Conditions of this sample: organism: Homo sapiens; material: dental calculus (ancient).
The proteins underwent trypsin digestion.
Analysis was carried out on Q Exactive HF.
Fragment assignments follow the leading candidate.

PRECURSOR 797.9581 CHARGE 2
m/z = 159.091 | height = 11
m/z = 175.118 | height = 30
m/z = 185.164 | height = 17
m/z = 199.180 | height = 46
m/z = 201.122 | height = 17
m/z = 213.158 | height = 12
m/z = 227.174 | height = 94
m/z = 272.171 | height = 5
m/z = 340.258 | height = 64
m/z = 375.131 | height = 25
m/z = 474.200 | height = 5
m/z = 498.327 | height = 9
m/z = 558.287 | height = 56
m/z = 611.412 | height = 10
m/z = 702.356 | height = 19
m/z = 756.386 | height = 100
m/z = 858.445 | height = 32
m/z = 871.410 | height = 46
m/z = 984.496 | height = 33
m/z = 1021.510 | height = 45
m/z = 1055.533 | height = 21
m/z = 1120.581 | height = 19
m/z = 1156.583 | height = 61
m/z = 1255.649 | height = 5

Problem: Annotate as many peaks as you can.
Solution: 558.287 [y(6)]; 756.386 [y(8) +PT]; 871.410 [y(9) +N(deam)]; 984.496 [y(10) +I]; 1055.533 [y(11) +A]; 1156.583 [y(12) +T]; 1255.649 [y(13) +V]; 227.174 [b(2) +LI]; 340.258 [b(3) +L]; 611.412 [b(6) +VTA]; 199.180 [a(2)]; 185.164 [int LV-CO]; 201.122 [int VT]; 213.158 [int LV]

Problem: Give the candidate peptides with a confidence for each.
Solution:
1) LILVTAIN(deam)PTPAGEGK: 99%

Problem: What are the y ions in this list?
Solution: y6, y8, y9, y10, y11, y12 and y13.

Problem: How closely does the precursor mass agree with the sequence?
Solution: Since the calculated m/z is 797.9562, the error works out to +2.4 ppm.

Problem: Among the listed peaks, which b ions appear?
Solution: b2, b3 and b6.

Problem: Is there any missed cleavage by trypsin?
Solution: Missed sites: 0.